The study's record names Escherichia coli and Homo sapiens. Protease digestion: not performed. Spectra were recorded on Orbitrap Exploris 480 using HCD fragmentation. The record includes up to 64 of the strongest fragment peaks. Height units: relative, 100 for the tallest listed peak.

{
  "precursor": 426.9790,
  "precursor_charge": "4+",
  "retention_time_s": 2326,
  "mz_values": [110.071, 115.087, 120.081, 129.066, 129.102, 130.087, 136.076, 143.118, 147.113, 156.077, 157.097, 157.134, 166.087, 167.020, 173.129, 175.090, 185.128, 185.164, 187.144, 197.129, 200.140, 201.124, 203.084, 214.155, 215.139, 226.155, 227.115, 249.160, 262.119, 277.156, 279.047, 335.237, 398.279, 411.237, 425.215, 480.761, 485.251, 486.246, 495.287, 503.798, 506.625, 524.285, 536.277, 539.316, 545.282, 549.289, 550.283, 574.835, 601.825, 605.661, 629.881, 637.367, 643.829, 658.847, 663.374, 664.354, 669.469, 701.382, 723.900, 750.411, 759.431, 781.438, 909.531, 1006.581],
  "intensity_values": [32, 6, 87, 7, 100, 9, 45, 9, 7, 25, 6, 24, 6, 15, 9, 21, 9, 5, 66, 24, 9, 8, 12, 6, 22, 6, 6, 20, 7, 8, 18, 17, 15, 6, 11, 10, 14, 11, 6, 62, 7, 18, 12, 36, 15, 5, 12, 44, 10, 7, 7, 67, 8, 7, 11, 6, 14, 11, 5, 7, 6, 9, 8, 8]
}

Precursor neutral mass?
Multiplying (m/z − 1.00728) by 4 gives a neutral mass of 1703.887 Da.

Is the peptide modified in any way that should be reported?
None.

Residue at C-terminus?
Histidine (H).

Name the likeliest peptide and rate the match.
QIFNIEMKSKMKAH
Match confidence: 99%
Could also be: none in contention

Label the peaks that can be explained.
156.08: y1 +H | 227.12: y2 +A | 486.25: y4 +MK | 701.38: y6 +SK | 480.76: y8(2+) +MK | 545.28: y9(2+) +E | 601.83: y10(2+) +I | 658.85: y11(2+) +N | 536.28: y9-18(2+) | 485.25: b4-18 | 214.16: a2 | 110.07: imm H | 120.08: imm F

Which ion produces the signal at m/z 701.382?
The ion observed at m/z 701.382 is y6. It represents the last 6 residues (SKMKAH), charge 1+.

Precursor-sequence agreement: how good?
Taking 426.9786 as the calculated m/z, the error equals +1.0 ppm.

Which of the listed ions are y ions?
y1, y2, y4, y6, y8, y9, y10 and y11.

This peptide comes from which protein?
Clathrin heavy chain 2 (CLTCL1, P53675, Homo sapiens), residues 89 to 102; number of other genes with the same peptide: 1.